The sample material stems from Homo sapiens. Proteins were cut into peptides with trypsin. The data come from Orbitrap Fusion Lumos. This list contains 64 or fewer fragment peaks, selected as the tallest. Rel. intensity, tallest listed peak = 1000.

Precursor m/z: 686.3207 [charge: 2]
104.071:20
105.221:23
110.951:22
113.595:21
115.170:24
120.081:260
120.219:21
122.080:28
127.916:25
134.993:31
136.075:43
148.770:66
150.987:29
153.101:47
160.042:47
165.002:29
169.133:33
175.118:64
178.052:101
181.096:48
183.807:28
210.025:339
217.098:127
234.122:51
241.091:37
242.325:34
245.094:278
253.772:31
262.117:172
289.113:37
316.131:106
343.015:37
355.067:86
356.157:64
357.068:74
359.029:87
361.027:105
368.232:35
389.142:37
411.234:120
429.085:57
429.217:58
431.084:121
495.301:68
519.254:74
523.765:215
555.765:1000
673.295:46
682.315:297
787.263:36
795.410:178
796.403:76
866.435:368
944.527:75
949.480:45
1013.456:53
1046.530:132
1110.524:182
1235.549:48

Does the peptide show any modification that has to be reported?
Yes. Reportable: oxidation on M4.

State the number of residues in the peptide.
11 amino acid residues.

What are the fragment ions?
* 175.118 = y1 +R
* 519.254 = y4 +ENT
* 682.315 = y5 +Y
* 866.435 = y7 +AI
* 1110.524 = y9 +PM(+15.99)
* 555.765 = y9++
* 262.117 = b2 +FN
* 1046.530 = y9-CH4SO
* 523.765 = y9-CH4SO++
* 245.094 = b2-NH3
* 673.295 = b6-NH3
* 234.122 = a2
* 316.131 = internal PM(+15.99)A
* 429.217 = internal PM(+15.99)AI
* 120.081 = immonium F
* 136.075 = immonium Y

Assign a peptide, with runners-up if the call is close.
FNPM(+15.99)AIYENTR
Match confidence: 0.99

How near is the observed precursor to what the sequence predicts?
Calculation gives m/z 686.3217, hence an error of -1.5 ppm.

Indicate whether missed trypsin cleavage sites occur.
There are none.

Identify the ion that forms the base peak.
m/z 555.765 represents y9++, namely the last 9 residues (PMAIYENTR), charge 2+.